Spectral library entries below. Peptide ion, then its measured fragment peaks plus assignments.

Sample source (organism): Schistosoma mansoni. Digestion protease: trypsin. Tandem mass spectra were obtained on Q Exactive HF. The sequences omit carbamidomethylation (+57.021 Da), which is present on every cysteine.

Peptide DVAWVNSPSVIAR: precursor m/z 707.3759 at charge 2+
99.749/2%
102.055/2%
104.107/2%
120.081/6%
128.125/1%
129.102/5%
130.065/2%
132.080/6%
136.075/4%
147.112/1%
159.091/40% (immonium W)
173.128/2%
175.119/7% (y1+)
183.113/2%
183.149/2%
187.107/17% (a2+)
197.913/10%
200.191/1%
211.144/1%
215.102/28% (b2+)
229.118/1%
230.128/9% (internal-AW-CO)
241.118/2%
241.133/1%
246.156/2% (y2+)
258.123/16% (internal-AW)
258.160/6%
266.150/1%
272.171/1%
286.139/20% (b3+)
357.193/1% (internal-VAW)
359.239/2% (y3+)
373.166/5%
392.551/1%
402.185/1%
402.281/3%
402.311/2%
431.169/2%
472.219/10% (b4+)
476.829/1%
485.811/1%
504.011/1%
511.254/1%
540.575/1%
543.292/1% (a5+)
555.494/1%
566.592/1%
571.284/1% (b5+)
631.228/1%
642.393/25% (y6+)
716.368/3%
729.423/29% (y7+)
813.463/3%
825.461/2% (y8-H2O+)
826.442/14% (y8-NH3+)
843.465/100% (y8+)
843.553/1%
924.523/2% (y9-H2O+)
925.511/8% (y9-NH3+)
926.504/15%
942.533/93% (y9+)
1112.600/2%
1128.618/25% (y10+)
1199.646/7% (y11+)
Confidence: almost certain